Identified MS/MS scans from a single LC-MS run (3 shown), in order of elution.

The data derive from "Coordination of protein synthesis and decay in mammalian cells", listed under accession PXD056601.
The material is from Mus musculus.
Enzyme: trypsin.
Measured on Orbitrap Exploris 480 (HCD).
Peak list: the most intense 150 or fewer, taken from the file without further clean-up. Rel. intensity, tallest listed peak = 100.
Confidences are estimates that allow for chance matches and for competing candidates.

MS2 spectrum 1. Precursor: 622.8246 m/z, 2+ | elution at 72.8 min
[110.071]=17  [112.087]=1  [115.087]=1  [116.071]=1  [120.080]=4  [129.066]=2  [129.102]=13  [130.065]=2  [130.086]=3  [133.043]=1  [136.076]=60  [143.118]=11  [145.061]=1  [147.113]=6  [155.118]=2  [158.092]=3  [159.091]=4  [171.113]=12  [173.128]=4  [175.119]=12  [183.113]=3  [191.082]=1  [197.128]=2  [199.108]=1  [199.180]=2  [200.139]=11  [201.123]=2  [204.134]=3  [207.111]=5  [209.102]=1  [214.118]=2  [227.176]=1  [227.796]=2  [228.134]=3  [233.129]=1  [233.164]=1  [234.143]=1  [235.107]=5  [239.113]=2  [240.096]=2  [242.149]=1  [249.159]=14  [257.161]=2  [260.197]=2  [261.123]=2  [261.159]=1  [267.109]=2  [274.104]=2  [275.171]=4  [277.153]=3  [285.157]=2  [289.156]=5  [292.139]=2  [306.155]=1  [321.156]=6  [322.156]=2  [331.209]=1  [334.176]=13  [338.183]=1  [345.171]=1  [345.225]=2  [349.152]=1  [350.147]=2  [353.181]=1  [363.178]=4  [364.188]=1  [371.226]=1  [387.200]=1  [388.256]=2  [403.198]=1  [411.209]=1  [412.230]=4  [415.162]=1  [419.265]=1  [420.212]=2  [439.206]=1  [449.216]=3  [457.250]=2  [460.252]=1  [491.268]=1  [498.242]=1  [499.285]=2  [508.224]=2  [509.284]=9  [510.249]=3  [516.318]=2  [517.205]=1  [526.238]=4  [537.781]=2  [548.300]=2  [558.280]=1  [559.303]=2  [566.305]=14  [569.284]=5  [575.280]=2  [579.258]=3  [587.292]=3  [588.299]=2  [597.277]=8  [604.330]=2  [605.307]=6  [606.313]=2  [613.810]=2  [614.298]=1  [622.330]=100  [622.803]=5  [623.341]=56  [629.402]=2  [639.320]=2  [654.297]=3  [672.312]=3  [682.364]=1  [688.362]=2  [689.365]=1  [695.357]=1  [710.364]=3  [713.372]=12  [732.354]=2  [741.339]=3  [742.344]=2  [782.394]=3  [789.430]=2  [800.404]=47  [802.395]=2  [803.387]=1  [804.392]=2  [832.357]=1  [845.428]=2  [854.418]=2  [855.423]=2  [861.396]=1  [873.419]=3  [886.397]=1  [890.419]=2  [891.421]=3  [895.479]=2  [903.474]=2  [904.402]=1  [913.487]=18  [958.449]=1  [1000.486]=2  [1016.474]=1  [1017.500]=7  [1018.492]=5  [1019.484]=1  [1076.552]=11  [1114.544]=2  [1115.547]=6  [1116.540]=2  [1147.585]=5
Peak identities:
y1-H2O: 129.102
a2: 200.139
y8: 1017.500
y1: 147.113
y1-NH3: 130.086
b2: 228.134
y7: 903.474
y4: 516.318
y8-NH3: 1000.486
y6: 789.430
y5: 629.402
parent-H2O²⁺: 613.810
y4-NH3: 499.285
y2: 260.197
y3: 388.256
C(cam) immonium: 133.043
y3-NH3: 371.226
ID: NLNNC[Carbamidomethyl]LQQLK
Reliability: probable
Intensity explained: 8%
Taxon: Mus musculus
Residues the ladder does not order: N1-L2

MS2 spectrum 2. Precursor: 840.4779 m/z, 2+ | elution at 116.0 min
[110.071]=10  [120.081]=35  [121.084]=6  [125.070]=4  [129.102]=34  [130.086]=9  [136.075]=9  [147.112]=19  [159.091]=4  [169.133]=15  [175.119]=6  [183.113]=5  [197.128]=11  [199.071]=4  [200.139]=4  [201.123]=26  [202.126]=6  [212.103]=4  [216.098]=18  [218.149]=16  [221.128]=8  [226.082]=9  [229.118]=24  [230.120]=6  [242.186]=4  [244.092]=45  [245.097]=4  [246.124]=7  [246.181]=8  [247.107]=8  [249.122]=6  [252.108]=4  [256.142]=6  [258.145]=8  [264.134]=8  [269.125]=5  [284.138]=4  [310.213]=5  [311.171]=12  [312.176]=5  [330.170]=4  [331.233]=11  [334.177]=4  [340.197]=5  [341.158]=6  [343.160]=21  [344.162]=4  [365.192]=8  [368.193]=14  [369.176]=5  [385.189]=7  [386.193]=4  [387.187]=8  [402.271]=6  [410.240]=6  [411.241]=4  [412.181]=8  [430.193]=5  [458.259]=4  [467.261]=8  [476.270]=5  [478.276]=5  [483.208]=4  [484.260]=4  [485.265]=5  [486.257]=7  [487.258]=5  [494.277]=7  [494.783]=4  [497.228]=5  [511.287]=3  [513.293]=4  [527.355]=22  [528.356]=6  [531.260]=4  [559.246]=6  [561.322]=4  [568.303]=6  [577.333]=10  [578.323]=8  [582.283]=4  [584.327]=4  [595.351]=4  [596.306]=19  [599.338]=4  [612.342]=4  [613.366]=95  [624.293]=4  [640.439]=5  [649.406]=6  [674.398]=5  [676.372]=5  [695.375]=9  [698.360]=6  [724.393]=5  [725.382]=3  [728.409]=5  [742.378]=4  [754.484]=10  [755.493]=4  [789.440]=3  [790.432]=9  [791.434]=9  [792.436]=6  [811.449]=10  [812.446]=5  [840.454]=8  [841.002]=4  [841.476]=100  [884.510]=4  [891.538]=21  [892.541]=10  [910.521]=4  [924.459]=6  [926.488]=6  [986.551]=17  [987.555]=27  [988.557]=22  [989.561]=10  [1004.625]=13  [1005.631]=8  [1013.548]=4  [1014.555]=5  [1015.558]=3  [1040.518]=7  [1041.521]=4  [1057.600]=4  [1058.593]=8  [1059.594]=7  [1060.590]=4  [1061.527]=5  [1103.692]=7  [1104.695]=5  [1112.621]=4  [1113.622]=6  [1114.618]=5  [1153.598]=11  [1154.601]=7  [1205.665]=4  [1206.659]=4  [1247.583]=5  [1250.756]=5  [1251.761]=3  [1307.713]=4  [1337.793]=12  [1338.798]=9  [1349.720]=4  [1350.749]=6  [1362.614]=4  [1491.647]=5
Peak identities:
b2: 244.092
F immonium: 120.081
y1-H2O: 129.102
y2-NH3: 201.123
y5: 527.355
b3: 343.160
y8: 891.538
y1: 147.112
a2: 216.098
y2: 218.149
y9: 1004.625
y12: 1337.793
y3: 331.233
b10: 1153.598
y8 iso1: 892.541
H immonium: 110.071
y7: 754.484
b2-H2O: 226.082
y12 iso1: 1338.798
y1-NH3: 130.086
y9 iso1: 1005.631
b4-H2O: 412.181
internal-IHN: 365.192
b9: 1040.518
y10: 1103.692
b10 iso1: 1154.601
b5-H2O: 559.246
F immonium iso1: 121.084
b10-H2O²⁺: 568.303
y5 iso1: 528.356
y2-NH3 iso1: 202.126
y6: 640.439
internal-IHNL: 478.276
internal-LPV: 310.213
y10 iso1: 1104.695
b4: 430.193
y11: 1250.756
b2 iso1: 245.097
b9 iso1: 1041.521
internal-VSF: 334.177
y2-H2O: 200.139
b12: 1349.720
b3 iso1: 344.162
y7 iso1: 755.493
y11 iso1: 1251.761
ID: NEVSFVIHNLPVLAK
Reliability: confident
Intensity explained: 36%
Taxon: Mus musculus
Residues the ladder does not order: N1-E2, P11-V12
Probably co-isolated: VETGVLKPGMVVTFAPVNVTTEVK, charge 3, m/z 839.13; its peaks: b2 229.118, y2 246.181, b4 387.187, y4 476.270, b5 486.257, b6 599.338, y7 790.432, y9 986.551

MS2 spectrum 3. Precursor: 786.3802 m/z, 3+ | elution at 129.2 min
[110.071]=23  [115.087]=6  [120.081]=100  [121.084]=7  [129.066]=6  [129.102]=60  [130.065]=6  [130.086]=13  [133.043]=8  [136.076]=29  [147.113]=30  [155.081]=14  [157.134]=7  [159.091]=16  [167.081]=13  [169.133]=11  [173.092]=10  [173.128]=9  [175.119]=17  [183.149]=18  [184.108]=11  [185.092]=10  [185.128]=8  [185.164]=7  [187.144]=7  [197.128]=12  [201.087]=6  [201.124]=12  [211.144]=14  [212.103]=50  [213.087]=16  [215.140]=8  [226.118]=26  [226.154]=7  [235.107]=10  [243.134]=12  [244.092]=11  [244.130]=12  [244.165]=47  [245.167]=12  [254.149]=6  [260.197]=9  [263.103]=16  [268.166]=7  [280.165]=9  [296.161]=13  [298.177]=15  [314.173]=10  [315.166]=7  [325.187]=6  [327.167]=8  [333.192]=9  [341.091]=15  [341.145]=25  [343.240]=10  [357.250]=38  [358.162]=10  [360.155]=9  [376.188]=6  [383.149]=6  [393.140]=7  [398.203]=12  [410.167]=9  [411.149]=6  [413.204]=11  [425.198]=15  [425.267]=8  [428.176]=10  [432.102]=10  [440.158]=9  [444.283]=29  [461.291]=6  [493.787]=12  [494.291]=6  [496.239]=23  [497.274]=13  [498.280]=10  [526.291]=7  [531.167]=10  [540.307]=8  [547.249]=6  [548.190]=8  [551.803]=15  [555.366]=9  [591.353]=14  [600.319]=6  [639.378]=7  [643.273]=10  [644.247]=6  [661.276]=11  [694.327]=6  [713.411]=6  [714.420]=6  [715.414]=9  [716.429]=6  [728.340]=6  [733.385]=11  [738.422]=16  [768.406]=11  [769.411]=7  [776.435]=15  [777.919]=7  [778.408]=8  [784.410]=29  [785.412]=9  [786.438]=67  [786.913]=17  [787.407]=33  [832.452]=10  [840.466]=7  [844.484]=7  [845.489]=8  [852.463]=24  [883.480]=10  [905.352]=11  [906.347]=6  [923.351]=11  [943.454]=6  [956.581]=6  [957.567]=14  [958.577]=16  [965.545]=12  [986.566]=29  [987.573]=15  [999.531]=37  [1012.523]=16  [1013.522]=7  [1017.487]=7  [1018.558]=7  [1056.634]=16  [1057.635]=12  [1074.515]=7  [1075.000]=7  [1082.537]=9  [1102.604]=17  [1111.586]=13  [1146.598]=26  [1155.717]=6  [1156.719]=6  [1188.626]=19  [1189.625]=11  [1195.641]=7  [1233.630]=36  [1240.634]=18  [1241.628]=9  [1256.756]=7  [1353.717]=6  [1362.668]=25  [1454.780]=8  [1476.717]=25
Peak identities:
F immonium: 120.081
y1-H2O: 129.102
y1: 147.113
y8: 986.566
y10: 1188.626
W immonium: 159.091
y8 iso1: 987.573
y6: 776.435
y1-NH3: 130.086
y8²⁺: 493.787
y10 iso1: 1189.625
b5: 661.276
b5-H2O: 643.273
b3-NH3: 432.102
b4-NH3: 531.167
y2: 333.192
C(cam) immonium: 133.043
b4: 548.190
F immonium iso1: 121.084
y3: 461.291
y8²⁺ iso1: 494.291
b5-NH3: 644.247
ID: QC[Carbamidomethyl]C[Carbamidomethyl]VLFDFVSDPLSDLKWK
Reliability: probable
Intensity explained: 20%
Taxon: Mus musculus
Residues the ladder does not order: Q1-V4, F6-V9, S10-D11, P12-L13, S14-L16